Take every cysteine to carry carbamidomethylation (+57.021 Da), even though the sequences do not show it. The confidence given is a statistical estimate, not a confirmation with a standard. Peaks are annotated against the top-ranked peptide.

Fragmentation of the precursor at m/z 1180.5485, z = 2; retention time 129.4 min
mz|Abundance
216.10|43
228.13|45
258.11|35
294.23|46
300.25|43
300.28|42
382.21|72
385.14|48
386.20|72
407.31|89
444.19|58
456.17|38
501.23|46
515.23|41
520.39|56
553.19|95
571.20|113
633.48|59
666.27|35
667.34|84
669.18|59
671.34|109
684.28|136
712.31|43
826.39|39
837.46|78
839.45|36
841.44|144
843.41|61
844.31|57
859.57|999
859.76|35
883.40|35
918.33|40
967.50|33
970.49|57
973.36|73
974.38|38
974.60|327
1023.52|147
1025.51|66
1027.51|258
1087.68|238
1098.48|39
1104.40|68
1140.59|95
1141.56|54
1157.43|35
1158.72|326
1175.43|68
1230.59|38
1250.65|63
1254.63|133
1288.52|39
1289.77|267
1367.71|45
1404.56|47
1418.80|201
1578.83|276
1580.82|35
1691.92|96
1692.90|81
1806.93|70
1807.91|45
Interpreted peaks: 258.11 (b3), 294.23 (y2), 407.31 (y3), 456.17 (b5-H3PO4), 520.39 (y4), 571.20 (b6-H3PO4), 633.48 (y5), 669.18 (b6), 684.28 (b7-H3PO4), 837.46 (y14-H2O²⁺), 844.31 (b8-H3PO4), 859.57 (y7), 973.36 (b9-H3PO4), 974.60 (y8), 1087.68 (y9), 1104.40 (b10-H3PO4), 1158.72 (y10), 1175.43 (b11-H3PO4), 1288.52 (b12-H3PO4), 1289.77 (y11), 1418.80 (y12), 1578.83 (y13), 1691.92 (y14), 1806.93 (y15)
Best hit: GEAS(ph)EDLCEMALDPELLLLR(+6) 99%
PTMs: phosphorylation on S4 and a heavy SILAC label on R20 | Molecular formula: C90[13C]6H161N24O38PS2 | Precursor error: +1.7 ppm | Matched intensity: 60% | Protein match: Cell cycle and apoptosis regulator protein 2 (CCAR2, Q8N163) | Position in protein: 637-656 | Species: Homo sapiens | Neutral mass: 2359.082 Da

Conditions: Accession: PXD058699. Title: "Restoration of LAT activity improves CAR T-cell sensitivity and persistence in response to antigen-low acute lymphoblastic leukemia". In terms of species, the sample is from Homo sapiens. Sample details: strain: Jurkat (CD22BBz CAR clone) co-incubated with NALM6; material: cells; time: 15 min co-incubation; extract: phosphopeptides (TiO2 and Fe-NTA enrichment); fraction: high pH fraction 5. Digested with trypsin. Instrument: Q Exactive HF-X; fragmentation: HCD.